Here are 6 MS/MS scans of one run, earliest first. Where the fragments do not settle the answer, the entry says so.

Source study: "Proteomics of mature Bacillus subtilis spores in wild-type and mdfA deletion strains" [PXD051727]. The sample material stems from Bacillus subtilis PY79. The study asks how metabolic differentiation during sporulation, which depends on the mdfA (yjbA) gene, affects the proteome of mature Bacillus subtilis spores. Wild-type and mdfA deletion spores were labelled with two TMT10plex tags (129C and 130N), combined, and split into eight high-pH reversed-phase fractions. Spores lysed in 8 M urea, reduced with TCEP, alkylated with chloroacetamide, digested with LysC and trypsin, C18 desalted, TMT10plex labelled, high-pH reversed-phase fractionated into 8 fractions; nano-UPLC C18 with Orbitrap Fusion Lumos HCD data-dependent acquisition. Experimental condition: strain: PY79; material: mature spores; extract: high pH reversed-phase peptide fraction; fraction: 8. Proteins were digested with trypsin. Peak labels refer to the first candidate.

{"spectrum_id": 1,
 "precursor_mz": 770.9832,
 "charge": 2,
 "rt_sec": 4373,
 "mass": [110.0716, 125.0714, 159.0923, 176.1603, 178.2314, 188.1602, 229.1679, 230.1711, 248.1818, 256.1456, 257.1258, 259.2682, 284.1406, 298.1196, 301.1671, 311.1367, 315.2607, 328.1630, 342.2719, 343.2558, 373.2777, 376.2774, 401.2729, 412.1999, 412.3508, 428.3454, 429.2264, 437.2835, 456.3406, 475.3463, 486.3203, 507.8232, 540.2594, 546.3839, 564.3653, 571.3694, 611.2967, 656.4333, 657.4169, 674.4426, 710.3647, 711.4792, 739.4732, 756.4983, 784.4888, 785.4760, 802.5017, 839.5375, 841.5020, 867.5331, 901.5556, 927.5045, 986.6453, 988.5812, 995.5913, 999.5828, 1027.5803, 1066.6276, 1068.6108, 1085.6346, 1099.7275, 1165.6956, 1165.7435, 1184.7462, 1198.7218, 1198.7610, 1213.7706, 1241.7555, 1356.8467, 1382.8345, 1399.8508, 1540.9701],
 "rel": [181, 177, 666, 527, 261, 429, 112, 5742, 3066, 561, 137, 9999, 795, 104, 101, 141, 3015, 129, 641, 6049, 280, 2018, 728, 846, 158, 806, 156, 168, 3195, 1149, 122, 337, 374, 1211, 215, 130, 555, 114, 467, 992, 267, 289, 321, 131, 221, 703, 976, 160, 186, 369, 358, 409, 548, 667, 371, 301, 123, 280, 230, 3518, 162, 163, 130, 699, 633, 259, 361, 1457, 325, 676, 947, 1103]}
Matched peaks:
376.28	y1 +K(tmt)
475.35	y2 +V
546.38	y3 +A
674.44	y4 +Q
802.50	y5 +Q
988.58	y6 +W
1085.63	y7 +P
1198.72	y8 +I
343.26	b1 +(tmt)-I
456.34	b2 +I
739.47	b4 +PW
867.53	b5 +Q
995.59	b6 +Q
1066.63	b7 +A
1165.70	b8 +V
656.43	y4-H2O
657.42	y4-NH3
785.48	y5-NH3
1068.61	y7-NH3
315.26	a1
428.35	a2
711.48	a4
839.54	a5
1540.97	precursor
256.15	int. PW-CO
257.13	int. QQ
284.14	int. PW
328.16	int. QQA
412.20	int. PWQ
540.26	int. PWQQ
611.30	int. PWQQA
710.36	int. PWQQAV
159.09	immonium W
230.17	whole tag
What it could be:
- (tmt)-IIPWQQAVK(tmt)	99%
Explained intensity: 61%; Cleavages seen: 8 of 8; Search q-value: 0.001; Protein's organism: Bacillus subtilis

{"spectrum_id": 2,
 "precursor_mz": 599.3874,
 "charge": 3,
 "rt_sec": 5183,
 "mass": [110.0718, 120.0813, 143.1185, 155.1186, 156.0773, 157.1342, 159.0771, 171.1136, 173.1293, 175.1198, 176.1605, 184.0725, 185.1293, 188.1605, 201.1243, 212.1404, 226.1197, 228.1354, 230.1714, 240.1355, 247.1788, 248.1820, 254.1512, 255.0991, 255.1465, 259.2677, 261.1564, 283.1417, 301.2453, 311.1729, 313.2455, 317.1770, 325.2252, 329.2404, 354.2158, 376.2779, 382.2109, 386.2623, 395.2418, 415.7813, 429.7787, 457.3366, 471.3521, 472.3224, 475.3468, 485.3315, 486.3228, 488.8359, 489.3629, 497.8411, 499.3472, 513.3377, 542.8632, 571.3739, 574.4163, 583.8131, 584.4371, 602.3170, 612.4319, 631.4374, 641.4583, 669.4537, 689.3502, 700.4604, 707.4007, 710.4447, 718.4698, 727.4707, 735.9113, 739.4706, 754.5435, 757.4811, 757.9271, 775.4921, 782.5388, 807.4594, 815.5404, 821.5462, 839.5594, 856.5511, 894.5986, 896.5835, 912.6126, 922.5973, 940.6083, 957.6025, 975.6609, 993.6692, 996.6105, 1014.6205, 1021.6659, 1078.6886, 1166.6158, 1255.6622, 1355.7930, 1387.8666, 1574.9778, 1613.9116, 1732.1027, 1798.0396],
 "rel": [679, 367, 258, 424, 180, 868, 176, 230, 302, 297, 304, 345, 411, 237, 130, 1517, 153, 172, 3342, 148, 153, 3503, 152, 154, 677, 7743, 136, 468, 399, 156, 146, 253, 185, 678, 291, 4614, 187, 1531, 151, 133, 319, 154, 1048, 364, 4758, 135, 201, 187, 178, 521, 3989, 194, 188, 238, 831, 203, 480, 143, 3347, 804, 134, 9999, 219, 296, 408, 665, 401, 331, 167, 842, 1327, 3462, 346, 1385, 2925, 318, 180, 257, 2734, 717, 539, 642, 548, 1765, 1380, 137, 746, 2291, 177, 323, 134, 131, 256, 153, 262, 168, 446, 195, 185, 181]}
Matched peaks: none made
What it could be: no peptide assigned

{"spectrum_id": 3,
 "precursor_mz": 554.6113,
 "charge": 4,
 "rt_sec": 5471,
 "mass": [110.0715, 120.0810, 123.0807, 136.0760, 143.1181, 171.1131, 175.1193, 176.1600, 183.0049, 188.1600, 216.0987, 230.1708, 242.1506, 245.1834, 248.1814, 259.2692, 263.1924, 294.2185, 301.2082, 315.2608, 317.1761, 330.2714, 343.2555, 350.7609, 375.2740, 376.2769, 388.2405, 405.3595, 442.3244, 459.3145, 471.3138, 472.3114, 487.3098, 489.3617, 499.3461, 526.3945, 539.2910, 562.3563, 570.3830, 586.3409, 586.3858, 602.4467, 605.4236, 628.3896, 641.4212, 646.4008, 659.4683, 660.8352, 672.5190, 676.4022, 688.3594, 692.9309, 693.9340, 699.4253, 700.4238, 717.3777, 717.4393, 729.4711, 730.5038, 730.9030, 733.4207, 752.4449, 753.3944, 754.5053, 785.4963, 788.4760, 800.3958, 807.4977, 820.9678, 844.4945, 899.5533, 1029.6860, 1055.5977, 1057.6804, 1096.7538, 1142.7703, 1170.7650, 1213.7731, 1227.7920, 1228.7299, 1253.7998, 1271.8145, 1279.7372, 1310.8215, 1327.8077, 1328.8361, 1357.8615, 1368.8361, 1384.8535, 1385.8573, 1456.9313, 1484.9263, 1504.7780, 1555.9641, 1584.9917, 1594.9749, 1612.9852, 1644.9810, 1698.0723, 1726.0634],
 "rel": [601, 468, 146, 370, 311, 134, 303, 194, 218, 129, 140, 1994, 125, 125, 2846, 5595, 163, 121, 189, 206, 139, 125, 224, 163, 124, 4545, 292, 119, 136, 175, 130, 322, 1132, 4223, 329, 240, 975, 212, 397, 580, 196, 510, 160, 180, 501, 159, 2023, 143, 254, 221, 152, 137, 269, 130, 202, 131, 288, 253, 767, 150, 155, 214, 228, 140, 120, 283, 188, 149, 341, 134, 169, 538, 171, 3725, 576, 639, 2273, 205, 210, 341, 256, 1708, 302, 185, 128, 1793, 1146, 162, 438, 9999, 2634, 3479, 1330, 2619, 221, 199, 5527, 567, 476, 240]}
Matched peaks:
376.28	y1 +K(tmt)
489.36	y2 +L
245.18	y2++
602.45	y3 +L
659.47	y4 +G
730.50	y5 +A
472.31	y8++ +GGV
301.21	b1 +(tmt)-A
388.24	b2 +S
487.31	b3 +V
700.42	b5 +VN
1057.68	b6 +K(tmt)
1170.77	b7 +L
1271.81	b8 +T
1328.84	b9 +G
1385.86	b10 +G
1484.93	b11 +V
1555.96	b12 +A
1612.99	b13 +G
1726.06	b14 +L
1253.80	b8-H2O
1310.82	b9-H2O
1368.84	b10-NH3
1594.97	b13-H2O
459.31	a3
1029.69	a6
1142.77	a7
1357.86	a10
1456.93	a11
1584.99	a13
1698.07	a14
143.12	int. VA-CO
171.11	int. VA
216.10	int. TGG
242.15	int. AGL
230.17	whole tag
What it could be:
- (tmt)-ASVVNK(tmt)LTGGVAGLLK(tmt) via the M+1 peak	99%
Explained intensity: 69%; Cleavages seen: 14 of 15; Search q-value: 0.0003; Protein's organism: Bacillus subtilis

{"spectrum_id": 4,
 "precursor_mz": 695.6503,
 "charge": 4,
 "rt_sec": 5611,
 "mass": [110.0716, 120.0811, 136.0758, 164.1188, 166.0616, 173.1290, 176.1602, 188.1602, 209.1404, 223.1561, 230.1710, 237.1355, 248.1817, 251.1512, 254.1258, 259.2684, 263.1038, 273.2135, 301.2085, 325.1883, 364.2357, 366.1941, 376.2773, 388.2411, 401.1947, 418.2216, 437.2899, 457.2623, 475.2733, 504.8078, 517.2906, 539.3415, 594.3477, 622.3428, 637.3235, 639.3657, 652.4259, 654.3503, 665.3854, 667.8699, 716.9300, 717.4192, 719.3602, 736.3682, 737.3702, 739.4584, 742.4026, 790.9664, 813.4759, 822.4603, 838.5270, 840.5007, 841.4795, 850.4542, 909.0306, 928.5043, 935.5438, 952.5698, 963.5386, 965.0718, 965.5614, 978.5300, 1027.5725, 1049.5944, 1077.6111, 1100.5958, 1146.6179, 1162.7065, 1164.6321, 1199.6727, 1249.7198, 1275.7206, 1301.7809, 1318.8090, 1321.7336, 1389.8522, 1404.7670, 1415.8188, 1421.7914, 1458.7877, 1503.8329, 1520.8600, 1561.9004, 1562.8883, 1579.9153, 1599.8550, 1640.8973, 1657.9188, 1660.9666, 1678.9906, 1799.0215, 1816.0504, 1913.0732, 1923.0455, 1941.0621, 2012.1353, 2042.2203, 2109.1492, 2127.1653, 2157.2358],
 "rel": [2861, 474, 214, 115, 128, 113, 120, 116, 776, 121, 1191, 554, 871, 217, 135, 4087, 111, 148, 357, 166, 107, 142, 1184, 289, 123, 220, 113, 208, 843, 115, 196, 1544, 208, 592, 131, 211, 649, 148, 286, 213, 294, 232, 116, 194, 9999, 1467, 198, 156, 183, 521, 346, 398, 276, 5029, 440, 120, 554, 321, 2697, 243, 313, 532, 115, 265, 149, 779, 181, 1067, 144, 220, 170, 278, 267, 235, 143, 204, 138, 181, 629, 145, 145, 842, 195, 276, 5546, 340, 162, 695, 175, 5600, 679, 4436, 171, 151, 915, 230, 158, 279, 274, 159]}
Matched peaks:
376.28	y1 +K(tmt)
539.34	y2 +Y
652.43	y3 +L
739.46	y4 +S
838.53	y5 +V
952.57	y6 +N
1162.71	y8 +PL
1318.81	y9 +R
716.93	y10++ +N
1579.92	y11 +F
1678.99	y12 +V
1816.05	y13 +H
965.07	y14++ +I
2042.22	y15 +L
2157.24	y16 +D
301.21	b1 +(tmt)-A
388.24	b2 +S
475.27	b3 +S
622.34	b4 +F
737.37	b5 +D
850.45	b6 +L
963.54	b7 +I
1100.60	b8 +H
1199.67	b9 +V
1941.06	b15
2127.17	b17 +VS
935.54	y6-NH3
1301.78	y9-NH3
1415.82	y10-NH3
1561.90	y11-H2O
1562.89	y11-NH3
1660.97	y12-H2O
1799.02	y13-NH3
457.26	b3-H2O
719.36	b5-H2O
1599.86	b12-NH3
1923.05	b15-H2O
2109.15	b17-H2O
273.21	a1
594.35	a4
822.46	a6
1913.07	a15
209.14	int. HV-CO
223.16	int. IH-CO
237.14	int. HV
251.15	int. IH
263.10	int. FD
325.19	int. PLN
364.24	int. LIH
418.22	int. FNR
517.29	int. VFNR
110.07	immonium H
120.08	immonium F
136.08	immonium Y
230.17	whole tag
What it could be:
- (tmt)-ASSFDLIHVFNRPLNVSLYK(tmt) via the M+1 peak	99%
Explained intensity: 79%; Cleavages seen: 18 of 19; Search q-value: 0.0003; Protein's organism: Bacillus subtilis

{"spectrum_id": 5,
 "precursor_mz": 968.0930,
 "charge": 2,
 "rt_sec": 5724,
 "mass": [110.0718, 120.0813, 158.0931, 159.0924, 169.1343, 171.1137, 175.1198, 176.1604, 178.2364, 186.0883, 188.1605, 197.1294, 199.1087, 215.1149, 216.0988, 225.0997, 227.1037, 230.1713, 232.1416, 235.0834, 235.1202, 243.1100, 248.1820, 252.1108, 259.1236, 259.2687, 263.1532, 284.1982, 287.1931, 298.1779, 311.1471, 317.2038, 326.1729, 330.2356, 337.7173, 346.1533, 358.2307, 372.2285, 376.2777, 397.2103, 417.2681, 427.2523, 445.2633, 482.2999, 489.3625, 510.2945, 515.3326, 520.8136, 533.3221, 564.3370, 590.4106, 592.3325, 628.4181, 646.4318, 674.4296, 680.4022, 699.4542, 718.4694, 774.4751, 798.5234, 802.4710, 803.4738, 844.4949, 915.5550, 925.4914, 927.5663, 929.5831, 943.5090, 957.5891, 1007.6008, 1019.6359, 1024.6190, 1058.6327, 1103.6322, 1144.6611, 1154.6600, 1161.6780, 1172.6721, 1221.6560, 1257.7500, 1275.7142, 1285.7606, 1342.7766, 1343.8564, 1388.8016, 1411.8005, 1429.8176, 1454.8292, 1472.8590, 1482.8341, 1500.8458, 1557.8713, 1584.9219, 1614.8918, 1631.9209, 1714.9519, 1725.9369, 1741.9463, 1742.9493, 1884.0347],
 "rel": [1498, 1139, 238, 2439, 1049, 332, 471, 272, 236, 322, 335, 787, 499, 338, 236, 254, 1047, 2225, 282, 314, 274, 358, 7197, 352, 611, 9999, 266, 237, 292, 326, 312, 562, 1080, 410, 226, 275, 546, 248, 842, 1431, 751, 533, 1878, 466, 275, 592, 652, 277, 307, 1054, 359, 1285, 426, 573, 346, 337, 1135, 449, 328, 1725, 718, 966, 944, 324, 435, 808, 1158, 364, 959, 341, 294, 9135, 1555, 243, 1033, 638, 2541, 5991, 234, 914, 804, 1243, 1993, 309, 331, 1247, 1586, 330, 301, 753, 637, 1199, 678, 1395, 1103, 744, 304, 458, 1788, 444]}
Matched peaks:
376.28	y1 +K(tmt)
489.36	y2 +I
590.41	y3 +T
718.47	y4 +Q
1019.64	y7 +STI
317.20	b1 +(tmt)-S
445.26	b2 +Q
592.33	b3 +F
802.47	b5 +PL
915.56	b6 +L
1103.63	b8 +ST
427.25	b2-H2O
417.27	a2
564.34	a3
774.48	a5
120.08	immonium F
230.17	whole tag
803.47	b5 M+1
What it could be:
- (tmt)-SQFPLLSTIQTIK(tmt) via the M+1 peak	90%
Explained intensity: 14%; Cleavages seen: 10 of 12; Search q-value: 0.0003; Protein's organism: Bacillus subtilis

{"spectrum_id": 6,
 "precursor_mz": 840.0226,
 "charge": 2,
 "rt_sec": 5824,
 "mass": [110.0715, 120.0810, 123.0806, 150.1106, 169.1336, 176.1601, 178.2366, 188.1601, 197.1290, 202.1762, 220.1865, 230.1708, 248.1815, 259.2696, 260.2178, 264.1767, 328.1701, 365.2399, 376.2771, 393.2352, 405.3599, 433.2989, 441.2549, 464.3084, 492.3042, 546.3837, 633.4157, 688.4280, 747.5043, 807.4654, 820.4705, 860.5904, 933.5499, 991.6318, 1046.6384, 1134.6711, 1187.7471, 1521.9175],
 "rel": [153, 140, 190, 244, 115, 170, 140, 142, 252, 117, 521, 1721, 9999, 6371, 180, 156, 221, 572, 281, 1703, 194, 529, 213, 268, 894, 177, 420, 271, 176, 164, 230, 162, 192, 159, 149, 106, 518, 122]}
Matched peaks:
376.28	y1 +K(tmt)
433.30	y2 +G
546.38	y3 +I
633.42	y4 +S
393.24	b1 +(tmt)-Y
492.30	b2 +V
688.43	b4 +PV
365.24	a1
464.31	a2
230.17	whole tag
What it could be:
- (tmt)-YVPVMLISIGK(tmt) via the M+1 peak	90%
- (tmt)-YVPVMLLSIGK(tmt) via the M+1 peak	10%
I/L variants: identical fragment masses.
Explained intensity: 24%; Cleavages seen: 7 of 10